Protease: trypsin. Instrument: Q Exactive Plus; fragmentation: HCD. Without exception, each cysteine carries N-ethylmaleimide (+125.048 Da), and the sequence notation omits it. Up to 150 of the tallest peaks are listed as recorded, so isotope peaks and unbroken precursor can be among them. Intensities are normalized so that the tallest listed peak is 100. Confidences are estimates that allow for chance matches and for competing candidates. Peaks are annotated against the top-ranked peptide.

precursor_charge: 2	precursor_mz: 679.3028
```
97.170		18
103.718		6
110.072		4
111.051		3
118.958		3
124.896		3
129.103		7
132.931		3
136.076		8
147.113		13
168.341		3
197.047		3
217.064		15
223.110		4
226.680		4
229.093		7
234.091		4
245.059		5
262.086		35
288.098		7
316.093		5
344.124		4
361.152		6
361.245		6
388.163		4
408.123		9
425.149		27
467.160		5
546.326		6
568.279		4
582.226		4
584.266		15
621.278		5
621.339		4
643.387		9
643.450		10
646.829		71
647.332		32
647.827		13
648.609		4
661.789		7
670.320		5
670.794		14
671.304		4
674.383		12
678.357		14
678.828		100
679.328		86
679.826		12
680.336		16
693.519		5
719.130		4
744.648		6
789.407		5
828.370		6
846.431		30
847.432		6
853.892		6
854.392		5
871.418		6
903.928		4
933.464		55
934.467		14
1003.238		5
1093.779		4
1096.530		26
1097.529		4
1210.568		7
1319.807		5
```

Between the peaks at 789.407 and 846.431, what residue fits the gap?
Subtraction gives 57.024, which matches the residue mass of glycine (G) (57.021).

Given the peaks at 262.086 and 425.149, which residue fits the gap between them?
A difference of 163.063 is observed; it matches tyrosine (Y), residue mass 163.063.

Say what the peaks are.
y1 at 147.11, y3 at 361.25, y5 at 546.33, y6 at 674.38, y7 at 789.41, y8 at 846.43, y9 at 933.46, y10 at 1096.53, y11 at 1210.57, b2 at 262.09, b3 at 425.15, y1-H2O at 129.10, b2-NH3 at 245.06, b3-CH4SO at 361.15, b3-NH3 at 408.12, a2 at 234.09, prec-NH3^2+ at 670.79, Y immonium at 136.08, y8 isotope at 847.43, y9 isotope at 934.47, y10 isotope at 1097.53

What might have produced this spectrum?
M[+15.9949]NYSGDQGQTIK (confidence 0.99)

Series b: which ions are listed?
b2 and b3.

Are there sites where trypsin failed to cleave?
No.